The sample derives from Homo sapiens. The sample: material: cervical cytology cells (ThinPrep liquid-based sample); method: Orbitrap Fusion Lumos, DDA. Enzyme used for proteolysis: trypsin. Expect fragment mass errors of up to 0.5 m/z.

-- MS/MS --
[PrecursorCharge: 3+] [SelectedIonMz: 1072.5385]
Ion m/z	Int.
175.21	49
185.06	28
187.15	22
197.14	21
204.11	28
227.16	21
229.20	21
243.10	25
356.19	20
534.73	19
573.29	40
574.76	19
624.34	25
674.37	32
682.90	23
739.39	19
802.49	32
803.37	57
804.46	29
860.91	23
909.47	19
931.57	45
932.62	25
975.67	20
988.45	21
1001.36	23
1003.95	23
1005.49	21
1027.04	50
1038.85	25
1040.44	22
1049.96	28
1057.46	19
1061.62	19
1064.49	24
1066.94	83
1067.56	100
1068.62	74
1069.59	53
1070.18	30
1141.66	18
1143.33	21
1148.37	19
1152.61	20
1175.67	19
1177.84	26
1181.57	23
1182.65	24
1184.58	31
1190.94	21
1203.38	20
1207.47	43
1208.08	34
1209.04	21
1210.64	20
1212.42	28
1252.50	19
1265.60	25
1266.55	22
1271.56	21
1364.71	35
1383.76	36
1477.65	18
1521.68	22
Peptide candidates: {"RMPCAEDYLSVVLNQLCVLHEKTPVSDR": "fairly confident"}
Molecular formula: C138H227N39O43S3
Precursor error: -0.0 ppm
Matched intensity: 45%
Bonds covered: 12 of 27
Precursor neutral mass: 3214.594 Da
Annotated peaks:
1066.94,prec-H2O³⁺
1068.62,y9
803.37,b7
1069.59,y9 isotope
175.21,y1
931.57,y8
573.29,y5
1383.76,y12
1364.71,b12 or y24²⁺
1208.08,b21²⁺
802.49,y7
674.37,y6
804.46,b7 isotope
1265.60,b11
932.62,y8 isotope
682.90,b12²⁺
860.91,b15²⁺ or y15-H2O²⁺
1181.57,y10
1266.55,b11 isotope
1143.33,b20²⁺
1271.56,b22²⁺
534.73,y9²⁺
739.39,b13²⁺
1477.65,b13